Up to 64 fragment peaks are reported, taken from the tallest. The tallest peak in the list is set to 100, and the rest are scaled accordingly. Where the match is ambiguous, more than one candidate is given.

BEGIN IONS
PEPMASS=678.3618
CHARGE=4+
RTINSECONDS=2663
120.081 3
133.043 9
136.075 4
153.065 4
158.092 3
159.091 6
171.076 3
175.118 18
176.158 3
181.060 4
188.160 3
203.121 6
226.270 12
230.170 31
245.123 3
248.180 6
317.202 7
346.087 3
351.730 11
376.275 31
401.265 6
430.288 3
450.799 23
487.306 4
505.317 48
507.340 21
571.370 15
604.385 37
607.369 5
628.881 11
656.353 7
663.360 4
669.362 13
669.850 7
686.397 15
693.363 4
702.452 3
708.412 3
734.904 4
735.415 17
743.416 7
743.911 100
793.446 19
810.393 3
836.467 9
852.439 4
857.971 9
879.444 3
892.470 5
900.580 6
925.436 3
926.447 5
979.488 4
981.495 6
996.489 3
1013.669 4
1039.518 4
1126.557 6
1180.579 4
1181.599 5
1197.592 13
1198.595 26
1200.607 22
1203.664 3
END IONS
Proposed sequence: (tmt)-K(tmt)DVVIQDDDVEC(cam)TMVEK(tmt), near certain
Mods: a TMT 6/10/11-plex tag on the N-terminus, a TMT 6/10/11-plex tag on K1, carbamidomethylation on C12 and a TMT 6/10/11-plex tag on K17; Elemental formula: C107[13C]12H199N24[15N]3O39S2; Theoretical neutral mass: 2709.4174 Da; Intensity explained: 64%; Bonds covered: 15 of 16; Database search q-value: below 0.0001; Neutral mass: 2709.418 Da; Order taken from the database: K1-D2
Peak labels: immonium C(cam) 133.04 | intact tag 230.17 | internal DDD 346.09 | b2(2+) 351.73 | y1 376.28 | b3(2+) 401.27 | b4(2+) 450.80 | y2-H2O 487.31 | y2 505.32 | b5(2+) 507.34 | b6(2+) 571.37 | y3 604.39 | b7(2+) 628.88 | b8(2+) 686.40 | b2 702.45 | b9-H2O(2+) 734.90 | y4 735.42 | b9(2+) 743.91 | b10(2+) 793.45 | y5 836.47 | b11(2+) 857.97 | b4 900.58 | y6-NH3 979.49 | y6 996.49 | b5 1013.67

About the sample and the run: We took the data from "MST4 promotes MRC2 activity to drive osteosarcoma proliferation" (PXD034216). The biological source of the sample is Homo sapiens. Conditions of this sample: strain: SaOS-2; material: osteosarcoma cells; tmt mix: MST4 overexpression and empty vector control, three replicates each. The protease here was trypsin. Spectra were recorded on Orbitrap Fusion using HCD fragmentation.